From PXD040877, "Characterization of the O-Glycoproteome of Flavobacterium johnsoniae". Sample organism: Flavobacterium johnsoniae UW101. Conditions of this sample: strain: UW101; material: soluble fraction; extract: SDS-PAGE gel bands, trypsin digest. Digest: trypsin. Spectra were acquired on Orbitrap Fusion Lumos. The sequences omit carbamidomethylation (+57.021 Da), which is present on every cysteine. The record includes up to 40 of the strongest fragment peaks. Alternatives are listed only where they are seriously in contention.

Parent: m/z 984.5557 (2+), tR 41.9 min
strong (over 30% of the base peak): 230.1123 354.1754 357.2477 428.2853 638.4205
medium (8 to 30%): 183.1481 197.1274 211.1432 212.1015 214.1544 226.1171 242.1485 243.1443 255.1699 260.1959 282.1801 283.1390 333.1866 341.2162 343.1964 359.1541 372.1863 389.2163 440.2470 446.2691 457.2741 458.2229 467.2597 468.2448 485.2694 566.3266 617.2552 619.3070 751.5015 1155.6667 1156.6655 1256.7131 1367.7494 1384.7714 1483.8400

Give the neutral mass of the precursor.
The m/z less the proton mass (1.00728), all multiplied by 2, is 1967.097 Da.

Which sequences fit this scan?
AATQIVQTEQFLPLAPLK, 99%

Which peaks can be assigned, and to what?
357.2477,y3+
638.4205,y6+
230.1123,internal TQ
354.1754,b4-H2O+
428.2853,y4+
372.1863,b4+
485.2694,b5+
183.1481,internal LP-CO
211.1432,internal LP
226.1171,b3-H2O+
751.5015,y7+
343.1964,internal TQI
260.1959,y2+
1483.8400,y13+
212.1015,internal TQ-H2O
457.2741,a5+
282.1801,internal PLA
341.2162,internal QIV
1256.7131,y11+
1384.7714,y12+
1367.7494,y12-NH3+
467.2597,b5-H2O+
1156.6655,y10+ 13C
359.1541,internal QTE
389.2163,internal QFL
1155.6667,y10+
242.1485,internal QI
566.3266,b6-H2O+
214.1544,internal QI-CO
458.2229,internal VQTE
468.2448,b5-NH3+

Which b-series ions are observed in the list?
b4 and b5.

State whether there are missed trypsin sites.
No.

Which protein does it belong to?
ATP synthase gamma chain (atpG, A5FL19), residues 176 to 193.